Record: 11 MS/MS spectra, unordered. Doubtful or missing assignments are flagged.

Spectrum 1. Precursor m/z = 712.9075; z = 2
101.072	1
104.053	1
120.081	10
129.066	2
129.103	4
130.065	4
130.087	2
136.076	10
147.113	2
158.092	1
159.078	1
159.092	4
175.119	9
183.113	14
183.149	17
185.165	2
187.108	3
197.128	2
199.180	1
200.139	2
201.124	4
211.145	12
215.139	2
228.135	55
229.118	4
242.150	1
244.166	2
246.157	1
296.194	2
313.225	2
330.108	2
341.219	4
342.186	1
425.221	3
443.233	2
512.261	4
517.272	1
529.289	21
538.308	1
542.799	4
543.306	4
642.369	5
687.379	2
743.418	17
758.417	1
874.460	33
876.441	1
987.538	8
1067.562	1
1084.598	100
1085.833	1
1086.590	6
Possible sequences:
1. GAVLPIMTIPWAR (almost certain)
Peak annotations: 175.119 (y1+ +R); 246.157 (y2+ +A); 529.289 (y4+ +PW); 642.369 (y5+ +I); 743.418 (y6+ +T); 874.460 (y7+ +M); 987.538 (y8+ +I); 1084.598 (y9+ +P); 542.799 (y9++); 129.066 (b2+ +GA); 228.135 (b3+ +V); 341.219 (b4+ +L); 158.092 (y1-NH3+); 512.261 (y4-NH3+); 1067.562 (y9-NH3+); 101.072 (a2+); 200.139 (a3+); 313.225 (a4+); 183.149 (int. LP-CO); 197.128 (int. TI-H2O); 211.145 (int. LP); 215.139 (int. TI); 342.186 (int. PIM); 443.233 (int. PIMT); 104.053 (imm M); 159.092 (imm W)

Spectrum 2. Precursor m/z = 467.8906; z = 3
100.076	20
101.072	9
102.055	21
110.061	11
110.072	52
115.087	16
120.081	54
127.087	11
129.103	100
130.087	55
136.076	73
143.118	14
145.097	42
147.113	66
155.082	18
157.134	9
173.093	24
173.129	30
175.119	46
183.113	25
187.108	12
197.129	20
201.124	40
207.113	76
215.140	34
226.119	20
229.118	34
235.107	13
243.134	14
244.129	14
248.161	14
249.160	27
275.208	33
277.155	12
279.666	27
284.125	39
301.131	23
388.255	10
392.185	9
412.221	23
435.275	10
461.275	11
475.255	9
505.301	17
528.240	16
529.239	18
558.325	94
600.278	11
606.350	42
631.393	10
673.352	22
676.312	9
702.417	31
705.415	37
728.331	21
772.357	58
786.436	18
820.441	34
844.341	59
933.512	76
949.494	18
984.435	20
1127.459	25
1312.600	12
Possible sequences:
1. ATELYLDPADKK plus a calcium ion in place of two protons (+37.947 Da), site not determined (highly likely)
Peak annotations: 147.113 (y1+ +K); 275.208 (y2+ +K); 461.275 (y4+ +AD); 558.325 (y5+ +P); 279.666 (y5++); 673.352 (y6+ +D); 786.436 (y7+ +L); 949.494 (y8+ +Y); 475.255 (y8++); 173.093 (b2+ +AT); 844.341 (b7+); 1127.459 (b10+ +PAD); 129.103 (y1-H2O+); 130.087 (y1-NH3+); 187.108 (y3-NH3++); 1312.600 (y11-H2O+); 155.082 (b2-H2O+); 145.097 (a2+); 284.125 (int. DPA); 412.221 (int. PADK); 136.076 (imm Y)

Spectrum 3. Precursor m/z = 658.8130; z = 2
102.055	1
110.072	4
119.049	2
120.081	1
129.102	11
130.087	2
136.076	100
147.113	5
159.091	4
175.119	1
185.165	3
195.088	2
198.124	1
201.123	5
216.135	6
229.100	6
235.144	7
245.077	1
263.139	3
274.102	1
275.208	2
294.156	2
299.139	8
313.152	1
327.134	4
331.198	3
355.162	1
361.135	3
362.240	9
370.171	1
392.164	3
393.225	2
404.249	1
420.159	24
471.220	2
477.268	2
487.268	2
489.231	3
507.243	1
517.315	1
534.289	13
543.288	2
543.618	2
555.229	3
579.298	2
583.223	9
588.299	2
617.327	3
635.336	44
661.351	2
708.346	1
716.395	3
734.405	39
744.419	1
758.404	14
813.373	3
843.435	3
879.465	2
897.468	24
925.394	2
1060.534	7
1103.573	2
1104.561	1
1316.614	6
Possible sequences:
1. C[Pyro-carbamidomethyl]IYYVTGDSKK (more likely than not)
Peak annotations: 147.113 (y1+ +K); 275.208 (y2+ +K); 362.240 (y3+ +S); 477.268 (y4+ +D); 534.289 (y5+ +G); 635.336 (y6+ +T); 734.405 (y7+ +V); 897.468 (y8+ +Y); 1060.534 (y9+ +Y); 420.159 (b3+ +C[Pyro-carbamidomethyl]IY); 583.223 (b4+ +Y); 129.102 (y1-H2O+); 130.087 (y1-NH3+); 617.327 (y6-H2O+); 716.395 (y7-H2O+); 879.465 (y8-H2O+); 229.100 (a2+); 392.164 (a3+); 555.229 (a4+); 1316.614 (prec+); 198.124 (int. SK-H2O); 201.123 (int. VT); 216.135 (int. SK); 235.144 (int. YV-CO); 263.139 (int. YV); 274.102 (int. TGD); 299.139 (int. YY-CO); 327.134 (int. YY); 361.135 (int. TGDS); 136.076 (imm Y)

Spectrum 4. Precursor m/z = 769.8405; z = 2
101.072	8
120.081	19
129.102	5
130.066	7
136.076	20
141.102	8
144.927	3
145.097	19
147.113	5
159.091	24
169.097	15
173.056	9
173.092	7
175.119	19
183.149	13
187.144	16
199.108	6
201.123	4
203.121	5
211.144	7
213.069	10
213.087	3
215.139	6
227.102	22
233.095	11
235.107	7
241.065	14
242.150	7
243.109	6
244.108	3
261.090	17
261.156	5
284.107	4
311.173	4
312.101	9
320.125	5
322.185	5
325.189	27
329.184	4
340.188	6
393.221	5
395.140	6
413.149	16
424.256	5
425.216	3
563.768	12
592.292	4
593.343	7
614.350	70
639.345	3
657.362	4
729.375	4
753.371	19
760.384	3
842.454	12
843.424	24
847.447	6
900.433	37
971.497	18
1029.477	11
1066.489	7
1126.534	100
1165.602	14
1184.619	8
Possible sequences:
1. C[Pyro-carbamidomethyl]PATPEFC[Carbamidomethyl]SIAFR (more likely than not)
Peak annotations: 175.119 (y1+ +R); 322.185 (y2+ +F); 393.221 (y3+ +A); 593.343 (y5+ +SI); 753.371 (y6+ +C[Carbamidomethyl]); 900.433 (y7+ +F); 1029.477 (y8+ +E); 1126.534 (y9+ +P); 563.768 (y9++); 241.065 (b2+ +C[Pyro-carbamidomethyl]P); 312.101 (b3+ +A); 413.149 (b4+ +T); 395.140 (b4-H2O+); 213.069 (a2+); 284.107 (a3+); 120.081 (imm F)

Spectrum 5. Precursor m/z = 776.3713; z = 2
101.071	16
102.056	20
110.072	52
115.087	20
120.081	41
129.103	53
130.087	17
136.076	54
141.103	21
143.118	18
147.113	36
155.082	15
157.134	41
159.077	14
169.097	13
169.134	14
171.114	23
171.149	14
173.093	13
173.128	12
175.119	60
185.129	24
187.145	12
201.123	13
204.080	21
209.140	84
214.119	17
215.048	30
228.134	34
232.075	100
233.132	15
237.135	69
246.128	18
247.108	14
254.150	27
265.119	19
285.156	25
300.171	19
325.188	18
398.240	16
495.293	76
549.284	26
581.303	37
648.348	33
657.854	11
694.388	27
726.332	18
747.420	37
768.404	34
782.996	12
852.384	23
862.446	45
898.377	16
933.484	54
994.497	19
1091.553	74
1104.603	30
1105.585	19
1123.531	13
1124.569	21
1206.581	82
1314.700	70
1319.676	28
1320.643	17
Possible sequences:
1. AC[Carbamidomethyl]IDGTADVVTLC[Carbamidomethyl]R isolated at M+1 (almost certain)
Peak annotations: 175.119 (y1+ +R); 549.284 (y4+ +TLC[Carbamidomethyl]); 648.348 (y5+ +V); 747.420 (y6+ +V); 862.446 (y7+ +D); 933.484 (y8+ +A); 1091.553 (y10+ +GT); 1206.581 (y11+ +D); 1319.676 (y12+ +I); 232.075 (b2+ +AC[Carbamidomethyl]); 204.080 (a2+)

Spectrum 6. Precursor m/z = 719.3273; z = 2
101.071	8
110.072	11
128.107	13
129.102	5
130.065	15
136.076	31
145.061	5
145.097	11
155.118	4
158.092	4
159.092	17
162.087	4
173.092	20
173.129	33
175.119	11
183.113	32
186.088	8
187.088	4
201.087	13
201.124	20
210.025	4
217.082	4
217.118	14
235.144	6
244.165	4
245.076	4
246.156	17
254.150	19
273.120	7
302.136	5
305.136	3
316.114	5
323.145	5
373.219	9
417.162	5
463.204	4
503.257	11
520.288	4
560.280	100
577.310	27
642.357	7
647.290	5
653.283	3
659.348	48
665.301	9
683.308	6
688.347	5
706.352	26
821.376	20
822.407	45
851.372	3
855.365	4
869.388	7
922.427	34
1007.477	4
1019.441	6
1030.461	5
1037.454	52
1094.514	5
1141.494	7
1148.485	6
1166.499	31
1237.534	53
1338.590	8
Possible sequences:
1. VTAEDTDEGFRPT (almost certain)
Peak annotations: 217.118 (y2+ +PT); 373.219 (y3+ +R); 520.288 (y4+ +F); 577.310 (y5+ +G); 706.352 (y6+ +E); 821.376 (y7+ +D); 922.427 (y8+ +T); 1037.454 (y9+ +D); 1166.499 (y10+ +E); 1237.534 (y11+ +A); 1338.590 (y12+ +T); 201.124 (b2+ +VT); 503.257 (y4-NH3+); 560.280 (y5-NH3+); 688.347 (y6-H2O+); 1019.441 (y9-H2O+); 1148.485 (y10-H2O+); 183.113 (b2-H2O+); 254.150 (b3-H2O+); 173.129 (a2+); 244.165 (a3+); 145.097 (int. TA-CO); 173.092 (int. TA); 201.087 (int. AE); 217.082 (int. DT); 245.076 (int. ED); 302.136 (int. TAE); 316.114 (int. AED); 417.162 (int. TAED)

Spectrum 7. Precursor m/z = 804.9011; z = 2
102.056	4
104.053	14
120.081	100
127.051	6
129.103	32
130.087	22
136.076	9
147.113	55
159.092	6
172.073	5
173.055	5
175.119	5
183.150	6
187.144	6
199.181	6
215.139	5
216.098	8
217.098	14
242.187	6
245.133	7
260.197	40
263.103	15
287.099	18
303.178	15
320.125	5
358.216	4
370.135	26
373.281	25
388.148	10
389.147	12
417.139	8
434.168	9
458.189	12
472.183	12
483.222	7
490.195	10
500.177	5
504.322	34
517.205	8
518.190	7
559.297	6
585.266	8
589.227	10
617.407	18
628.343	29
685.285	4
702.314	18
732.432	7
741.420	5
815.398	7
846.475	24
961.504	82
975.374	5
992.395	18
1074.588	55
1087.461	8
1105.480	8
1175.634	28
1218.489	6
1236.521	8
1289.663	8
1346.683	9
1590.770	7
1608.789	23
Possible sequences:
1. FDGASAVGE[Methyl]STARQAK (less likely)
2. FDGASAVGESTAR[Methyl]QAK (less likely)
The peaks do not settle the modification site.
Peak annotations for the leading candidate: 147.113 (y1+ +K); 961.504 (y9+); 1289.663 (y13+); 1346.683 (y14+ +G); 263.103 (b2+ +FD); 320.125 (b3+ +G); 129.103 (y1-H2O+); 130.087 (y1-NH3+); 1608.789 (prec+); 216.098 (int. GAS); 120.081 (imm F)

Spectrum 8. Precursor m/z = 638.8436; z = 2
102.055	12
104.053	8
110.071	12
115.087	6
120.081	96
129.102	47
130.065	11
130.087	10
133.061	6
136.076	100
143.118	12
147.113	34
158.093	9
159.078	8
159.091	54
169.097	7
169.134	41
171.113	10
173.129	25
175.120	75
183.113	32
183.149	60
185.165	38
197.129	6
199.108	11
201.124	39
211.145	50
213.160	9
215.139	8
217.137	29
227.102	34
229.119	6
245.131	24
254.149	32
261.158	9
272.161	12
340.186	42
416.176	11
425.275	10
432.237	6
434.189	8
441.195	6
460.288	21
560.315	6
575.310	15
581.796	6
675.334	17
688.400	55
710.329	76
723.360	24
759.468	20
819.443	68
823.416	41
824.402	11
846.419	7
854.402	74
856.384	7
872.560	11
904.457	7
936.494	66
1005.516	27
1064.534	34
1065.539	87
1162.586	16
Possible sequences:
1. LPELIYDAWR isolated at M+1 (almost certain)
Peak annotations: 175.120 (y1+ +R); 432.237 (y3+ +AW); 710.329 (y5+ +YD); 823.416 (y6+ +I); 936.494 (y7+ +L); 1065.539 (y8+ +E); 1162.586 (y9+ +P); 581.796 (y9++); 211.145 (b2+ +LP); 340.186 (b3+ +E); 158.093 (y1-NH3+); 183.149 (a2+); 102.055 (imm E); 136.076 (imm Y); 159.091 (imm W)

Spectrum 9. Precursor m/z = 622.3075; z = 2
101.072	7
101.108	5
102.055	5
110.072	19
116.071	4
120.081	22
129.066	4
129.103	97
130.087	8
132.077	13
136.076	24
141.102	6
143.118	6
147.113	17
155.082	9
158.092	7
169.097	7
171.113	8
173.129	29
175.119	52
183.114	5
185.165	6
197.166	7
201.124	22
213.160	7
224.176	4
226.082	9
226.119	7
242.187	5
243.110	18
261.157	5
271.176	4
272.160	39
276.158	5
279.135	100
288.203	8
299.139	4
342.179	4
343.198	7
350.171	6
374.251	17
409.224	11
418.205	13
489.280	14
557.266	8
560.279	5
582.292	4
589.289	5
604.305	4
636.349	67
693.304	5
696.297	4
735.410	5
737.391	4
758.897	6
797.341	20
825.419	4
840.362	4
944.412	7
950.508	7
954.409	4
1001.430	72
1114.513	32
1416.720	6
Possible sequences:
1. KLGFTYDNER isolated at M+1 (highly likely)
Peak annotations: 175.119 (y1+ +R); 418.205 (y3+ +NE); 696.297 (y5+ +YD); 797.341 (y6+ +T); 944.412 (y7+ +F); 1001.430 (y8+ +G); 1114.513 (y9+ +L); 242.187 (b2+ +KL); 825.419 (b7+); 158.092 (y1-NH3+); 224.176 (b2-H2O+); 101.108 (a1+); 102.055 (imm E); 120.081 (imm F); 136.076 (imm Y)

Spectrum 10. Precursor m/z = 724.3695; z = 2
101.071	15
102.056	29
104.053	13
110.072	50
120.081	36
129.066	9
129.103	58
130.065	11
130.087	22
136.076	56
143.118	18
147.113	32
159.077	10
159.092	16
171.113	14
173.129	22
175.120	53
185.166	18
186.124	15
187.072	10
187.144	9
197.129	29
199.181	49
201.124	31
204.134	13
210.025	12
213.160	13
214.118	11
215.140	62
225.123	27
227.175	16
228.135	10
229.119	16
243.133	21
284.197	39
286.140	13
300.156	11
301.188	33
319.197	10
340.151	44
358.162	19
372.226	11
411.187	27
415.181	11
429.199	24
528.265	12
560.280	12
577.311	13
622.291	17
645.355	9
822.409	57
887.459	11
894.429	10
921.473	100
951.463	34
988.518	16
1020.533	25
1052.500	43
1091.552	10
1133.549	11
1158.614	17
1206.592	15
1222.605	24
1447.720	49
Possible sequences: unknown

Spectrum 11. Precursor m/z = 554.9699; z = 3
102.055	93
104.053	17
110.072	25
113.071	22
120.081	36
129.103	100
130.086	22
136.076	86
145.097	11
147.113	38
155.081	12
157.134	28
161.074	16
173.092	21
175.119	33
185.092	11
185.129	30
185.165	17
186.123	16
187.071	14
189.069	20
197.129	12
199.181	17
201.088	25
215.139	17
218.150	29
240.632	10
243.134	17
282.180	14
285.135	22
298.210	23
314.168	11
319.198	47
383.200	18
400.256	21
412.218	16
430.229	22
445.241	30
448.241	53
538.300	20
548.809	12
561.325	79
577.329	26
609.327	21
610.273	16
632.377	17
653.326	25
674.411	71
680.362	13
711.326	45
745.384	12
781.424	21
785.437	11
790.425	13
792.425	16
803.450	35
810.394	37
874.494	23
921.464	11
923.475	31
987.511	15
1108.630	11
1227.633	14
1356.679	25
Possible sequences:
1. [Carbamidomethyl]-LKTPYEAELIETAK (about even)
2. LK[Carbamidomethyl]TPYEAELIETAK (less likely)
The peaks do not settle the modification site.
Peak annotations for the leading candidate: 147.113 (y1+ +K); 218.150 (y2+ +A); 319.198 (y3+ +T); 448.241 (y4+ +E); 561.325 (y5+ +I); 674.411 (y6+ +L); 803.450 (y7+ +E); 874.494 (y8+ +A); 400.256 (b3+ +[Carbamidomethyl]-LKT); 129.103 (y1-H2O+); 130.086 (y1-NH3+); 430.229 (y4-H2O+); 785.437 (y7-H2O+); 282.180 (b2-NH3+); 102.055 (imm E); 136.076 (imm Y)

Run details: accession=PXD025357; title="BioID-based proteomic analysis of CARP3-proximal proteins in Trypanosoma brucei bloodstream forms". Sample from Trypanosoma brucei. The proteins underwent trypsin digestion. Note that the instrument was Q Exactive. Processing: isotope clusters collapsed and converted to charge 1; other peaks left as measured.